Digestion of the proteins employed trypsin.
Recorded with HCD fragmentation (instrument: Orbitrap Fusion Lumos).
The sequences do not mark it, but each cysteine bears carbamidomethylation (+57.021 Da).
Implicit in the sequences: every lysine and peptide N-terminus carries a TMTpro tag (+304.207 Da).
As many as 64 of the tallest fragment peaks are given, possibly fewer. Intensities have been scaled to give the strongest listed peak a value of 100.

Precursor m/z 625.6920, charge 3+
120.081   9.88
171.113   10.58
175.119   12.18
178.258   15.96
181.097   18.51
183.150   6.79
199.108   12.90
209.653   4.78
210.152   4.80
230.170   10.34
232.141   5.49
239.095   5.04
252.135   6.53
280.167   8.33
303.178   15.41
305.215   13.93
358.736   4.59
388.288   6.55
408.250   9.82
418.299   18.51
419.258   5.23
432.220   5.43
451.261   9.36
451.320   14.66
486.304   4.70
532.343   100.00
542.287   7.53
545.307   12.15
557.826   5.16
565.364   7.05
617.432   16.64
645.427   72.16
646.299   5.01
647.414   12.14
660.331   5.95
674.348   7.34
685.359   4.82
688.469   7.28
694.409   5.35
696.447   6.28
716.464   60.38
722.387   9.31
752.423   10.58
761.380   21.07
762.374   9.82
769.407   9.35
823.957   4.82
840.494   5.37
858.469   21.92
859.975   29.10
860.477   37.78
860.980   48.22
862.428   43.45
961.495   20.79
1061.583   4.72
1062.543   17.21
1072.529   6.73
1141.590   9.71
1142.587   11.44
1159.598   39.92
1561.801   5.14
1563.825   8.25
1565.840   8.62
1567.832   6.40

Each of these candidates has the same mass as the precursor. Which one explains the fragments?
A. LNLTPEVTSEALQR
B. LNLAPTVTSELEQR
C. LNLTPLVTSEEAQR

Best fit: B

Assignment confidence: secure, 99%
Identified fragments: 532.343 is b2; 645.427 is b3; 716.464 is b4; 862.428 is y7; 1159.598 is y10; 761.380 is y6; 961.495 is y8; 181.097 is internal PT-H2O; 418.299 is b1; 1062.543 is y9; 617.432 is a3; 303.178 is y2; 305.215 is whole tag; 199.108 is internal PT; 175.119 is y1; 545.307 is y4; 1142.587 is y10-H2O isotope; 171.113 is internal PT-CO; 1141.590 is y10-H2O; 674.348 is y5; 688.469 is a4; 432.220 is y3